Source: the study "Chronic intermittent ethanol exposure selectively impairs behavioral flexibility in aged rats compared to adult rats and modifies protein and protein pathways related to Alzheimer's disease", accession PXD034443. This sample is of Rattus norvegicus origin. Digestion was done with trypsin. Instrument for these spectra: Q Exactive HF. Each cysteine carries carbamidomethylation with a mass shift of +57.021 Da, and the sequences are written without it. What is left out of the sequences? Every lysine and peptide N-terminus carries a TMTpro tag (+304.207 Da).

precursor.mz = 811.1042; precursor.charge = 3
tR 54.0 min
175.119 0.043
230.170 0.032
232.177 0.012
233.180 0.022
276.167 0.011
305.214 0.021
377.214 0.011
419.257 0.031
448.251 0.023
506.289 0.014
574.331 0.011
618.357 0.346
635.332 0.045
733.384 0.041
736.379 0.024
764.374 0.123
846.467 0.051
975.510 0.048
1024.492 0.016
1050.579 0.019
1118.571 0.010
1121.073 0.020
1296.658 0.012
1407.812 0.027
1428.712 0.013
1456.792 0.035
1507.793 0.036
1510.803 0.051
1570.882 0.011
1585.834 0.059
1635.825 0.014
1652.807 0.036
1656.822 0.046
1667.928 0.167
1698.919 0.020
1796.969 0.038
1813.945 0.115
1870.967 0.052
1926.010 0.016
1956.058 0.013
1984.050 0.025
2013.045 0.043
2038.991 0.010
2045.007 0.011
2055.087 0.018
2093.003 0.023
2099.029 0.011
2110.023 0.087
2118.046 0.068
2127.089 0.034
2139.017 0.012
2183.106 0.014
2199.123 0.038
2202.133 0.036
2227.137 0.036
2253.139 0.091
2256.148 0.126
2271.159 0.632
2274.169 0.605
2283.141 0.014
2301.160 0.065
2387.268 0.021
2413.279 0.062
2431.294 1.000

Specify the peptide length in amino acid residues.
Residues: 16.

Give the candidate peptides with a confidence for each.
NSEEPYKEIDGIATTR (very strong, 99%)

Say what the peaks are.
175.12 (y(1)); 276.17 (y(2)); 377.21 (y(3)); 448.25 (y(4)); 618.36 (y(6)); 733.38 (y(7)); 846.47 (y(8)); 975.51 (y(9)); 1407.81 (y(10)); 1570.88 (y(11)); 1667.93 (y(12)); 1796.97 (y(13)); 1926.01 (y(14)); 2013.05 (y(15)); 419.26 (b(1)); 506.29 (b(2)); 635.33 (b(3)); 764.37 (b(4)); 1024.49 (b(6)); 1456.79 (b(7)); 1585.83 (b(8)); 1698.92 (b(9)); 1813.95 (b(10)); 1870.97 (b(11)); 1984.05 (b(12)); 2055.09 (b(13)); 736.38 (a(4)); 1956.06 (a(12)); 2431.29 (precursor); 1050.58 (internal PYKEID); 305.21 (tag ion)

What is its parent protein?
protein-tyrosine-phosphatase (Ptprd, A0ABK0LD14), residues 365 to 380.

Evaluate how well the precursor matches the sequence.
The expected m/z is 811.1035, making the error +0.8 ppm.

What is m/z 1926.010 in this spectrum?
m/z 1926.010 corresponds to y(14), i.e. the last 14 residues (EEPYKEIDGIATTR), charge 1+.

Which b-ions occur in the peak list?
b1, b2, b3, b4, b6, b7, b8, b9, b10, b11, b12 and b13.